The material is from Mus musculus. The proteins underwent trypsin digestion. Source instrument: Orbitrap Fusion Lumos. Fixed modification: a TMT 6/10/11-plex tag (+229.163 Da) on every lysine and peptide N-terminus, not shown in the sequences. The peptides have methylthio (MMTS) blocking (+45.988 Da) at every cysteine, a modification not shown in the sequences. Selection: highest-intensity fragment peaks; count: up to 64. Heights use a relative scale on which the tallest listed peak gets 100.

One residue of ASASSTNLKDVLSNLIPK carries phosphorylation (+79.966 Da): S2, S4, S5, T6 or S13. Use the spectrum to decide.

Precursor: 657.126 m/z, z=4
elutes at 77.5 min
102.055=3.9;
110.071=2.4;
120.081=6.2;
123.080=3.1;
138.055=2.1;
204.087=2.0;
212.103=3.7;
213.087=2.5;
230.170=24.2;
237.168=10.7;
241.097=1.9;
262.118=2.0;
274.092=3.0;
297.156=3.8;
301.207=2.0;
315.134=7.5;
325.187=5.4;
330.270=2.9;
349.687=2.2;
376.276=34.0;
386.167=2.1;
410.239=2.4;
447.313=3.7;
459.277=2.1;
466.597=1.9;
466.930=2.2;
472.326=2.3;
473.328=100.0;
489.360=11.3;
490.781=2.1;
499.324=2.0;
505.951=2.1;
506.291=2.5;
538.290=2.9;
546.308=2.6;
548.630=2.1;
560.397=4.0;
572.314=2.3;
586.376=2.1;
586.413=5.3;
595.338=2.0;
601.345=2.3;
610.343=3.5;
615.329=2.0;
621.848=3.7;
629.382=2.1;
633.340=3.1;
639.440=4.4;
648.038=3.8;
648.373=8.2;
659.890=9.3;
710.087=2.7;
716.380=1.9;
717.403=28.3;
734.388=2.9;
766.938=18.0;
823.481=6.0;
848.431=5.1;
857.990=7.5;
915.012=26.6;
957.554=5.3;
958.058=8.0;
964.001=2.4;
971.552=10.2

Ion(s) b(9)++ at 659.890, b(10)++ at 717.403 and b(11)++ at 766.938: match for S13, no match for T6. b(9)++ at 659.890, b(10)++ at 717.403 and b(11)++ at 766.938 can be matched with the modification on S13, but not with it on S5. Evidence: b(9)++ at 659.890, b(10)++ at 717.403 and b(11)++ at 766.938. Fits S13. Does not fit S4. The site is S13, and the peptide is written ASASSTNLKDVLS(ph)NLIPK.

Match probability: 99%
Identified fragments: 473.33 [y(2)], 376.28 [y(1)], 717.40 [b(10)++], 915.01 [b(14)-H3PO4++], 230.17 [intact tag], 766.94 [b(11)++], 237.17 [y(2)++], 971.55 [b(15)-H3PO4++], 659.89 [b(9)++], 857.99 [b(13)-H3PO4++], 823.48 [b(12)++], 586.41 [y(3)], 848.43 [b(7)], 633.34 [b(5)], 734.39 [b(6)], 546.31 [b(4)], 964.00 [b(14)++], 586.38 [internal-LKD], 459.28 [b(3)], 615.33 [b(5)-H2O], 301.21 [b(1)], 716.38 [b(6)-H2O]